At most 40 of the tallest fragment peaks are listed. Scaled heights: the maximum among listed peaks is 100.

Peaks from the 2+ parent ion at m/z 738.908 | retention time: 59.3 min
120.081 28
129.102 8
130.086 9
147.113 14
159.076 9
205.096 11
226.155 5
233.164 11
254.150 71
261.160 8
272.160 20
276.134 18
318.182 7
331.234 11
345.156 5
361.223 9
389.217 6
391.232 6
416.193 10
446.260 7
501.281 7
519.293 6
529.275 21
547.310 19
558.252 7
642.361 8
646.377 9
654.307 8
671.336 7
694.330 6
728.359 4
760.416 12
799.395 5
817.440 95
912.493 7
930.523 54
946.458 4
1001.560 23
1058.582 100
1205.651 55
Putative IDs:
1. GTIFGALGNVTDAIK - 0.99
PTMs: none
Molecular formula: C66H109N17O21
Bonds covered: 12 of 14
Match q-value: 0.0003
Observed mass: 1475.801 Da
Peak identities:
1058.582: y11+
817.440: y8+
254.150: b3-H2O+
1205.651: y12+
930.523: y9+
120.081: F immonium
1001.560: y10+
529.275: b6-H2O+
272.160: b3+
547.310: y5+
276.134: internal FGA
147.113: y1+
760.416: y7+
233.164: internal IF-CO
331.234: y3+
205.096: internal FG
646.377: y6+
159.076: b2+
130.086: y1-NH3+
642.361: b7-H2O+
129.102: y1-H2O+
261.160: internal IF
501.281: y10++
446.260: y4+
318.182: internal IFG
912.493: b10-H2O+
389.217: internal IFGA

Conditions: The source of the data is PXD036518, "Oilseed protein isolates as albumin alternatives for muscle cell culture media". Experimental condition: organism: Brassica napus; material: rapeseed protein isolate; extract: alkaline extraction, acid precipitation, soluble at pH 7.2, ultrafiltration 3 kDa. The digesting enzyme was trypsin. Recorded with HCD fragmentation (instrument: Orbitrap Exploris 480).